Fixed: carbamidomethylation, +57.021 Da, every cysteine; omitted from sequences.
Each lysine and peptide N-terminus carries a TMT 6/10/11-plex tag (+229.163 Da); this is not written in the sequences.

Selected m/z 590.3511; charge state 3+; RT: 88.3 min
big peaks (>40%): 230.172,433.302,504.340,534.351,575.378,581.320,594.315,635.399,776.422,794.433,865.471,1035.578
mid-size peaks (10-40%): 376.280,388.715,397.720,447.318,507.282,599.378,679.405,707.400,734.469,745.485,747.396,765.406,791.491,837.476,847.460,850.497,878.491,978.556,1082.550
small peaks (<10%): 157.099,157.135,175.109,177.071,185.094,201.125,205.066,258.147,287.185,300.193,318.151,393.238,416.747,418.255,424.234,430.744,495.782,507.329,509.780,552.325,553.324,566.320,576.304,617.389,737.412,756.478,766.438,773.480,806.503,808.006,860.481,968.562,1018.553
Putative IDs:
* YNSLSAIGVTTGK | 0.99
Modified residues: only the fixed ones
Molecular formula: C73[13C]8H135N17[15N]2O24
Calculated mass: 1768.0136 Da
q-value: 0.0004
Protein: Flagellar hook-associated protein 2 (Dhaf_4166, B8FTT2)
Position in protein: 369-381
Precursor neutral mass: 1768.031 Da
Assignments:
376.280,y1+
433.302,y2+
534.351,y3+
635.399,y4+
734.469,y5+
791.491,y6+
393.238,b1+
507.282,b2+
594.315,b3+
707.400,b4+
794.433,b5+
865.471,b6+
978.556,b7+
1035.578,b8+
617.389,y4-H2O+
773.480,y6-H2O+
576.304,b3-H2O+
776.422,b5-H2O+
847.460,b6-H2O+
1018.553,b8-NH3+
566.320,a3+
679.405,a4+
766.438,a5+
837.476,a6+
157.099,internal-GV
201.125,internal-SL
258.147,internal-GVT
230.172,tag ion
Another precursor seems to contribute: STYPSLM(+15.99)GLAGAK (3+), giving b2+ 418.255, y2+ 447.318, y3+ 504.340, y4+ 575.378, b3+ 581.320, y6+ 745.485, b5+ 765.406, b6+ 878.491, b8+ 1082.550

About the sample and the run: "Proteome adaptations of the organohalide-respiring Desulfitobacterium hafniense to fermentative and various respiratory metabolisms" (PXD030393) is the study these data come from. Source species: Desulfitobacterium hafniense DCB-2. Protease for the digest: trypsin. MS/MS on Orbitrap Fusion Lumos, fragmentation by HCD.